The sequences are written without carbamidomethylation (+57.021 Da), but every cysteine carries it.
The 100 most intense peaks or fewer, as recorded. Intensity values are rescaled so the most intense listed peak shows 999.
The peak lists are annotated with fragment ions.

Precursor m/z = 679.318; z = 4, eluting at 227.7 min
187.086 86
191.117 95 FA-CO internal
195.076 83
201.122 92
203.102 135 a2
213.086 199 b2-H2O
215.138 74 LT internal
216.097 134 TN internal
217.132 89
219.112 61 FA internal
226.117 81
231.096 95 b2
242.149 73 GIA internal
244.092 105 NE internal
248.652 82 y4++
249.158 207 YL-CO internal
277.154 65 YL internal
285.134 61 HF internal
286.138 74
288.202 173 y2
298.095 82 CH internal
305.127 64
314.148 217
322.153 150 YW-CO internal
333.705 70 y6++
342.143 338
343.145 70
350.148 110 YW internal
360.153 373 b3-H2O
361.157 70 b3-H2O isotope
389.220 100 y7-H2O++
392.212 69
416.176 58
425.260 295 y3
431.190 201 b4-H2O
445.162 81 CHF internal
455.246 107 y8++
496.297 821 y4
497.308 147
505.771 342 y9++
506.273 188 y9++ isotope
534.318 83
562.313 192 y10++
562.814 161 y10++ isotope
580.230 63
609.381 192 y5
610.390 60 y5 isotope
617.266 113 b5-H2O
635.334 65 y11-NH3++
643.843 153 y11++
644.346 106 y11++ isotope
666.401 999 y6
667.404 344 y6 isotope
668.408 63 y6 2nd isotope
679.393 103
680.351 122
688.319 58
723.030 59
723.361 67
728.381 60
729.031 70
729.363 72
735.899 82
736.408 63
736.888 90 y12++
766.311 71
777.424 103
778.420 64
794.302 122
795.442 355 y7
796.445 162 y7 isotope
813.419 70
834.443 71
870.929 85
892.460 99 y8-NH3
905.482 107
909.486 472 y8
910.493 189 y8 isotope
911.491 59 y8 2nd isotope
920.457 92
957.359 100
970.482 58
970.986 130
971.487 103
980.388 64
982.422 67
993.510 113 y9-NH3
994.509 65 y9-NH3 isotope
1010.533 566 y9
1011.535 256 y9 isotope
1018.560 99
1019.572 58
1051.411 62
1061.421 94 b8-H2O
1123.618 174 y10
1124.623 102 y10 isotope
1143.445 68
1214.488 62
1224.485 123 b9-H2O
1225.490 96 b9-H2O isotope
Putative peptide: ETFAWCHFYWYLTNEGIAHLR (very strong)
PTMs: only the fixed ones
Bonds covered: 12 of 20
Taxon: Homo sapiens
Observed mass: 2713.243 Da
Order not shown by the fragments: E1-T2, F3-Y9, L20-R21

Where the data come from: Derived from Homo sapiens. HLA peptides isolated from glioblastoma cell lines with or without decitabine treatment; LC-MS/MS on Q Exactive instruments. Sample conditions: material: glioblastoma cell line cells. The fragments were produced by HCD.